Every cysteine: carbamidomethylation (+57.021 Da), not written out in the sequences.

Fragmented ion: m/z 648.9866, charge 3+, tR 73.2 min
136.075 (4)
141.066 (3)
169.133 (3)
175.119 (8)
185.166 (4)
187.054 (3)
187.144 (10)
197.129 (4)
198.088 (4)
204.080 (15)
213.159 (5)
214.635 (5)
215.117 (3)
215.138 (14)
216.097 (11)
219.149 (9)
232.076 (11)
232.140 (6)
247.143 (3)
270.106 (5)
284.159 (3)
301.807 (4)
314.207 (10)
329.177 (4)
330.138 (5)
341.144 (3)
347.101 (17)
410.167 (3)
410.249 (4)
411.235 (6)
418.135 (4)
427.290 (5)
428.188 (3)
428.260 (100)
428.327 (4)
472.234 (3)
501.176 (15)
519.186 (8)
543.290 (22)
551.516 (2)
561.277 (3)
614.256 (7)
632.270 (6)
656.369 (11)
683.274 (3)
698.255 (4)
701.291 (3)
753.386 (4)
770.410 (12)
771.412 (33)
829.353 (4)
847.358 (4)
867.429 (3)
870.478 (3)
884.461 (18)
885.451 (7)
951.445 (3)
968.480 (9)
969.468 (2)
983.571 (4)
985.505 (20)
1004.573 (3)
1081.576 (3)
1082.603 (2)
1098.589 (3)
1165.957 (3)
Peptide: CADATLSQITNNIDPVGR
Est. probability: 99%
Mods: only the fixed ones; Elemental formula: C79H133N25O30S; Monoisotopic mass: 1943.9371 Da; Mass error: +0.5 ppm; Bonds covered: 14 of 17; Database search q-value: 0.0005; Neutral mass: 1943.938 Da; Cleavage: one end was not made by the enzyme
What each peak is:
mz,ion
169.133,int(PV-CO)
175.119,y(1)
187.144,int(TL-CO)
197.129,int(PV)
198.088,int(SQ-H2O)
204.080,a(2)
214.635,y(4)(2+)
215.117,y(2)-NH3
215.138,int(TL)
216.097,int(SQ)
232.076,b(2)
232.140,y(2)
330.138,int(TNN)
347.101,b(3)
410.249,y(4)-H2O
411.235,y(4)-NH3
418.135,b(4)
428.260,y(4)
501.176,b(5)-H2O
519.186,b(5)
543.290,y(5)
614.256,b(6)-H2O
632.270,b(6)
656.369,y(6)
701.291,b(7)-H2O
753.386,y(7)-NH3
770.410,y(7)
829.353,b(8)-H2O
847.358,b(8)
867.429,y(8)-NH3
884.461,y(8)
968.480,y(9)-NH3
985.505,y(9)
1081.576,y(10)-NH3
1098.589,y(10)

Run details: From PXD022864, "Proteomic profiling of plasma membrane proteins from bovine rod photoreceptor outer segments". The study covers Bos taurus and Mus musculus. Recorded for this sample: material: retina serial section; section number: 1. Proteins were digested with trypsin. Instrument used: Q Exactive HF. Fragmentation used: HCD.